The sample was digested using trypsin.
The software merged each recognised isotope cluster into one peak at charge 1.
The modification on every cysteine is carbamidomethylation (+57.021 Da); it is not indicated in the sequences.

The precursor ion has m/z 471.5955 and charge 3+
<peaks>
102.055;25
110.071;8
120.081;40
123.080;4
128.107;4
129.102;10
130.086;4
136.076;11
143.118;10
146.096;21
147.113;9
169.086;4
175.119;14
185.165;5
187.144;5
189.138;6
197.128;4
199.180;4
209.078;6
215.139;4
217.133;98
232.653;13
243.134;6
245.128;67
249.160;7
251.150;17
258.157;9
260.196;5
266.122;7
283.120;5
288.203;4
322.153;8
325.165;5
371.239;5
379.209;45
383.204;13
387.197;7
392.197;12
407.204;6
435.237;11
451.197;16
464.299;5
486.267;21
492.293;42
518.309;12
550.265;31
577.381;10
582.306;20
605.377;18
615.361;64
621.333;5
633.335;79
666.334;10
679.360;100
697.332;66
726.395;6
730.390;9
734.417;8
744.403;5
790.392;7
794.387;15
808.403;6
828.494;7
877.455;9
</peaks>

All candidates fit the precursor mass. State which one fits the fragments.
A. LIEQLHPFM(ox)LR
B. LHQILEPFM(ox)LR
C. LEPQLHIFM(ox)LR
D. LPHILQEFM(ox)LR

Answer: B (LHQILEPFM(ox)LR). Matched b and y ions by option: 6 for A, 11 for B, 5 for C and 4 for D.

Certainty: 99%
Fragment ions: {"y1": 175.119, "y2": 288.203, "y3": 435.237, "y4": 582.306, "y5": 679.360, "y6": 808.403, "b2": 251.150, "b3": 379.209, "b4": 492.293, "b5": 605.377, "b6": 734.417, "y3-CH4SO": 371.239, "y4-CH4SO": 518.309, "y5-CH4SO": 615.361, "y6-CH4SO": 744.403, "y6-H2O": 790.392, "a4": 464.299, "a5": 577.381, "E immonium": 102.055, "H immonium": 110.071, "F immonium": 120.081}